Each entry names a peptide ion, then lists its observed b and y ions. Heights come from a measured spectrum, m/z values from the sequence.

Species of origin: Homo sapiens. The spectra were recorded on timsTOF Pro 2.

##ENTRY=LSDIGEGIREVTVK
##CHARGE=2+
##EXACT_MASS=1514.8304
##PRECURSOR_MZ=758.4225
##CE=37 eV
| mz | RA % | ion |
| :-: | :-: | :-: |
| 316.150 | 78 | b3 |
| 347.229 | 73 | y3 |
| 575.340 | 65 | y5 |
| 672.320 | 40 | b7 |
| 731.441 | 68 | y6 |
| 901.547 | 53 | y8 |
| 1030.589 | 90 | y9 |
| 1070.548 | 88 | b10 |
| 1087.611 | 100 | y10 |
| 1200.695 | 35 | y11 |
| 1270.664 | 38 | b12 |
| 1315.722 | 54 | y12 |
| 1369.732 | 57 | b13 |

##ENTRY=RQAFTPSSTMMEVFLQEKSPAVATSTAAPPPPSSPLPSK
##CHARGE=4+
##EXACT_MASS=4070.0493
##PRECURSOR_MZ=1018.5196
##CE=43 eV
| mz | RA % | ion |
| :-: | :-: | :-: |
| 252.140 | 27 | b4^2+ |
| 331.198 | 15 | y3 |
| 455.256 | 17 | y9^2+ |
| 541.334 | 19 | y5 |
| 552.308 | 100 | y11^2+ |
| 587.827 | 15 | y12^2+ |
| 604.320 | 34 | b5 |
| 628.366 | 15 | y6 |
| 684.308 | 27 | b12^2+ |
| 733.842 | 12 | b13^2+ |
| 863.918 | 38 | b15^2+ |
| 875.437 | 18 | b8 |
| 909.504 | 22 | y9 |
| 937.007 | 15 | y20^2+ |
| 1006.557 | 22 | y10 |
| 1056.516 | 22 | b18^2+ |
| 1100.032 | 31 | b19^2+ |
| 1103.609 | 23 | y11 |
| 1107.525 | 15 | b10 |
| 1174.647 | 27 | y12 |
| 1184.077 | 28 | b21^2+ |
| 1233.611 | 28 | b22^2+ |
| 1245.684 | 2 | y13 |
| 1269.130 | 22 | b23^2+ |
| 1363.170 | 19 | b25^2+ |
| 1367.608 | 26 | b12 |
| 1413.694 | 23 | b26^2+ |
| 1449.212 | 13 | b27^2+ |
| 1466.677 | 35 | b13 |
| 1484.731 | 14 | b28^2+ |

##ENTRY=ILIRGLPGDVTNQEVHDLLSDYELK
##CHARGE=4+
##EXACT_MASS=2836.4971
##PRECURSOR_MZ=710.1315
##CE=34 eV
| mz | RA % | ion |
| :-: | :-: | :-: |
| 260.197 | 66 | y2 |
| 382.263 | 69 | b7^2+ |
| 468.287 | 66 | b9^2+ |
| 517.821 | 7 | b10^2+ |
| 553.382 | 94 | b5 |
| 568.345 | 100 | b11^2+ |
| 616.812 | 93 | y10^2+ |
| 625.367 | 7 | b12^2+ |
| 666.346 | 64 | y11^2+ |
| 666.466 | 69 | b6 |
| 730.867 | 45 | y12^2+ |
| 754.362 | 70 | y6 |
| 794.896 | 79 | y13^2+ |
| 803.452 | 75 | b15^2+ |
| 820.540 | 34 | b8 |
| 851.918 | 64 | y14^2+ |
| 902.442 | 100 | y15^2+ |
| 935.567 | 39 | b9 |
| 1009.489 | 58 | y17^2+ |
| 1034.636 | 34 | b10 |
| 1038.000 | 93 | y18^2+ |
| 1086.526 | 74 | y19^2+ |
| 1095.557 | 37 | y9 |
| 1331.684 | 48 | y11 |
| 1588.785 | 28 | y13 |

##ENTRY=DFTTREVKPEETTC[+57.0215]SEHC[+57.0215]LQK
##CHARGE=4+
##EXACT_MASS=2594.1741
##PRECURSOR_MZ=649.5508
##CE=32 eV
| mz | RA % | ion |
| :-: | :-: | :-: |
| 343.176 | 33 | y5^2+ |
| 364.150 | 37 | b3 |
| 451.213 | 46 | y7^2+ |
| 537.783 | 32 | b9^2+ |
| 548.286 | 16 | y4 |
| 581.753 | 57 | y9^2+ |
| 621.299 | 15 | b5 |
| 632.276 | 37 | y10^2+ |
| 666.825 | 27 | b11^2+ |
| 685.345 | 35 | y5 |
| 696.798 | 52 | y11^2+ |
| 717.349 | 28 | b12^2+ |
| 750.342 | 33 | b6 |
| 767.873 | 15 | b13^2+ |
| 809.845 | 48 | y13^2+ |
| 814.388 | 6 | y6 |
| 847.888 | 33 | b14^2+ |
| 849.410 | 20 | b7 |
| 901.420 | 7 | y7 |
| 955.925 | 37 | b16^2+ |
| 977.505 | 100 | b8 |
| 1024.455 | 27 | b17^2+ |
| 1061.450 | 10 | y8 |
| 1104.470 | 29 | b18^2+ |
| 1263.546 | 11 | y10 |
| 1392.588 | 18 | y11 |

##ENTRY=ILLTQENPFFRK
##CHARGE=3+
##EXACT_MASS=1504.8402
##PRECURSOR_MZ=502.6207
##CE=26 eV
| mz | RA % | ion |
| :-: | :-: | :-: |
| 227.175 | 27 | b2 |
| 340.259 | 16 | b3 |
| 347.705 | 22 | y5^2+ |
| 404.727 | 13 | y6^2+ |
| 450.282 | 10 | y3 |
| 469.248 | 16 | y7^2+ |
| 533.277 | 30 | y8^2+ |
| 583.801 | 23 | y9^2+ |
| 597.351 | 25 | y4 |
| 640.343 | 100 | y10^2+ |
| 680.375 | 23 | b11^2+ |
| 694.404 | 52 | y5 |
| 696.885 | 19 | y11^2+ |
| 698.408 | 16 | b6 |
| 808.446 | 22 | y6 |
| 937.489 | 24 | y7 |
| 1065.548 | 8 | y8 |
| 1166.595 | 12 | y9 |

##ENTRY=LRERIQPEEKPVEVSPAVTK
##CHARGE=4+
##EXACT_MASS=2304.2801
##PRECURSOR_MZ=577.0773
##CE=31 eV
| mz | RA % | ion |
| :-: | :-: | :-: |
| 465.269 | 62 | y9^2+ |
| 511.791 | 67 | b8^2+ |
| 513.795 | 44 | y10^2+ |
| 515.319 | 100 | y5 |
| 576.312 | 31 | b9^2+ |
| 577.843 | 59 | y11^2+ |
| 602.351 | 41 | y6 |
| 640.359 | 65 | b10^2+ |
| 701.419 | 46 | y7 |
| 738.420 | 50 | b12^2+ |
| 802.941 | 36 | b13^2+ |
| 830.462 | 22 | y8 |
| 852.476 | 53 | b14^2+ |
| 895.992 | 46 | b15^2+ |
| 929.530 | 4 | y9 |
| 980.037 | 36 | b17^2+ |
| 1026.583 | 24 | y10 |
| 1475.833 | 4 | b12 |

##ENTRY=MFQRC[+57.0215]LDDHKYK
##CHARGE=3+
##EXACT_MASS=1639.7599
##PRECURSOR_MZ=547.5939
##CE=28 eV
| mz | RA % | ion |
| :-: | :-: | :-: |
| 288.169 | 45 | y4^2+ |
| 310.176 | 19 | y2 |
| 438.271 | 43 | y3 |
| 476.212 | 33 | b7^2+ |
| 563.276 | 40 | b4 |
| 575.330 | 23 | y4 |
| 602.255 | 22 | b9^2+ |
| 617.803 | 39 | y9^2+ |
| 666.303 | 44 | b10^2+ |
| 681.833 | 100 | y10^2+ |
| 690.357 | 20 | y5 |
| 723.307 | 28 | b5 |
| 747.834 | 29 | b11^2+ |
| 755.367 | 74 | y11^2+ |
| 805.384 | 56 | y6 |
| 918.468 | 29 | y7 |
| 951.418 | 22 | b7 |
| 1066.444 | 41 | b8 |
| 1078.499 | 14 | y8 |
| 1203.503 | 26 | b9 |

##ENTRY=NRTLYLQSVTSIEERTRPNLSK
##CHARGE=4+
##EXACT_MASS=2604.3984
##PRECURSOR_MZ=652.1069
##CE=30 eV
| mz | RA % | ion |
| :-: | :-: | :-: |
| 381.219 | 12 | b6^2+ |
| 445.248 | 25 | b7^2+ |
| 485.283 | 35 | b4 |
| 486.291 | 20 | y8^2+ |
| 488.764 | 30 | b8^2+ |
| 550.812 | 20 | y9^2+ |
| 558.325 | 39 | y5 |
| 588.822 | 56 | b10^2+ |
| 648.346 | 100 | b5 |
| 715.392 | 22 | y12^2+ |
| 761.430 | 34 | b6 |
| 765.915 | 67 | y13^2+ |
| 815.450 | 41 | y14^2+ |
| 815.473 | 18 | y7 |
| 817.923 | 2 | b14^2+ |
| 858.966 | 56 | y15^2+ |
| 889.489 | 26 | b7 |
| 922.995 | 23 | y16^2+ |
| 976.521 | 25 | b8 |
| 979.537 | 29 | y17^2+ |
| 1629.892 | 2 | y14 |

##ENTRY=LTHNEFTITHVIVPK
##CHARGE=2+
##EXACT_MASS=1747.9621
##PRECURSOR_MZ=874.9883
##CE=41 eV
| mz | RA % | ion |
| :-: | :-: | :-: |
| 343.234 | 88 | y3 |
| 352.198 | 100 | b3 |
| 456.318 | 54 | y4 |
| 595.283 | 78 | b5 |
| 742.352 | 63 | b6 |
| 793.493 | 46 | y7 |
| 843.400 | 62 | b7 |
| 1007.625 | 84 | y9 |
| 1154.693 | 79 | y10 |
| 1283.736 | 68 | y11 |
| 1397.779 | 61 | y12 |
| 1505.811 | 88 | b13 |